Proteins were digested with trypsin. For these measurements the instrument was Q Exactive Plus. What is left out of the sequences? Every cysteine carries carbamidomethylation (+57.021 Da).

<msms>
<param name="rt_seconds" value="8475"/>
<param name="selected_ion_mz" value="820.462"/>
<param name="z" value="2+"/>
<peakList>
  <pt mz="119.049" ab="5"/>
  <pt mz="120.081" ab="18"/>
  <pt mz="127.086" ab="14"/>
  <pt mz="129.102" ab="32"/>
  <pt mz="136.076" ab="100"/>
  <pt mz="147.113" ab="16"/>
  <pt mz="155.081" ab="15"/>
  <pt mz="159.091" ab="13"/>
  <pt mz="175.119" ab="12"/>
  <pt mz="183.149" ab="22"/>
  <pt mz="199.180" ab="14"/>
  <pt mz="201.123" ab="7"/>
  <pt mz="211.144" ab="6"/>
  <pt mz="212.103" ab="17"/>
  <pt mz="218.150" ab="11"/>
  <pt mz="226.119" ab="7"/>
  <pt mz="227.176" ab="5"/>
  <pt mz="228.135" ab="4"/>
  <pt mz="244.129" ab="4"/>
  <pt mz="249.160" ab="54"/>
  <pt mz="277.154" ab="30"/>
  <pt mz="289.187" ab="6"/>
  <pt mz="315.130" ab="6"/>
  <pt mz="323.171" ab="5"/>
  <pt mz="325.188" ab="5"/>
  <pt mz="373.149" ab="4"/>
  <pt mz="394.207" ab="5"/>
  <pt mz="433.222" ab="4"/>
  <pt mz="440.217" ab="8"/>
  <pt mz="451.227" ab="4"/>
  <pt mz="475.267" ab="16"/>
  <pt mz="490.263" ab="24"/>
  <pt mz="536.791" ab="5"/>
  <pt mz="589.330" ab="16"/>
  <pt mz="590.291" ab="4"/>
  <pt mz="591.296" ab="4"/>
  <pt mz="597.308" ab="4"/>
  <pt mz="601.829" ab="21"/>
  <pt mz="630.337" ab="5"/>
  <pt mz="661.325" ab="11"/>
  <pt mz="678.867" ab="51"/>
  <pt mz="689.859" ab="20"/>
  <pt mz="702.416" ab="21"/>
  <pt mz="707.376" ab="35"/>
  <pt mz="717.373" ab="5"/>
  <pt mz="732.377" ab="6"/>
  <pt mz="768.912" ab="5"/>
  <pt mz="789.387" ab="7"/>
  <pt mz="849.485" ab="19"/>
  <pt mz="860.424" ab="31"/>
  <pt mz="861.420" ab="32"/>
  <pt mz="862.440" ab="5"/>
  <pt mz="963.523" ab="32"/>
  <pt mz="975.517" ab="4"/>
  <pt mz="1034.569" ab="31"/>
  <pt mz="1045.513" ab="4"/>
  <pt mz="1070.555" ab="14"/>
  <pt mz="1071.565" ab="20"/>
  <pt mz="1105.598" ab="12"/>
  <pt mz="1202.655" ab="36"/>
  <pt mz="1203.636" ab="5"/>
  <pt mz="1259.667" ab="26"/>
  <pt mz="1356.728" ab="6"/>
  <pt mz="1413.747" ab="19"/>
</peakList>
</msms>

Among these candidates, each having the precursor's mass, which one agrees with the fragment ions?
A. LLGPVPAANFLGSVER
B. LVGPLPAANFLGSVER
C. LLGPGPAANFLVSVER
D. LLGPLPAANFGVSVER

C fits best.

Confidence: 0.99
Ion assignments:
678.867	y13++
1202.655	y11
707.376	y14++
963.523	y8
1034.569	y9
1259.667	y12
490.263	y4
702.416	y6
601.829	y11++
849.485	y7
1413.747	y14
120.081	Imm-F
212.103	internal GPG
589.330	y5
199.180	a2
1105.598	y10
175.119	y1
226.119	internal GPA
1356.728	y13
227.176	b2
394.207	internal PGPAA
323.171	internal PGPA
325.188	internal LGPG
630.337	y12++